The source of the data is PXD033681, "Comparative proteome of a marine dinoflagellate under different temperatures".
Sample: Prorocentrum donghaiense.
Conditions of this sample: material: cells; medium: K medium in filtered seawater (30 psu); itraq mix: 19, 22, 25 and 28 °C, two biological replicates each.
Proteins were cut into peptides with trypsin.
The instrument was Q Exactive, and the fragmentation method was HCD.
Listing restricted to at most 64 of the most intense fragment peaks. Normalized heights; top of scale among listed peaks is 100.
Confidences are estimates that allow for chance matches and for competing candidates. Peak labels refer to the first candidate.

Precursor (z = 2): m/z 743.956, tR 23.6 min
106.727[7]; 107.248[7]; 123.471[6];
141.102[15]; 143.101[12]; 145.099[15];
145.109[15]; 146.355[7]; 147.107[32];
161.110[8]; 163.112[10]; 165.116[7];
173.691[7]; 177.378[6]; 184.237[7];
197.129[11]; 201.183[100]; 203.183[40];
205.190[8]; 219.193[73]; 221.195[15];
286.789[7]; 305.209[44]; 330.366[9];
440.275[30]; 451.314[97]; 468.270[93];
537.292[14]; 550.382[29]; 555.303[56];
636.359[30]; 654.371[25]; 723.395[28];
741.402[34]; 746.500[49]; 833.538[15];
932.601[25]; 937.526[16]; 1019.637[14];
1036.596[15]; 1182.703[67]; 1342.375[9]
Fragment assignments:
ion	m/z
y1 +K(itraq8)	451.314
y2 +V	550.382
y4 +PV	746.500
y5 +S	833.538
y6 +V	932.601
y7 +S	1019.637
b1 +(itraq8)-Y	468.270
b2 +S	555.303
b3 +V	654.371
b4 +S	741.402
b6 +PV	937.526
b7 +V	1036.596
b2-18	537.292
b3-18	636.359
b4-18	723.395
a1	440.275
cleaved tag	305.209
ID: (itraq8)-YSVSPVVK(itraq8)
ID confidence: 0.99
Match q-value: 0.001; Precursor neutral mass: 1485.897 Da; Order not fixed by the main ion series: P5-V6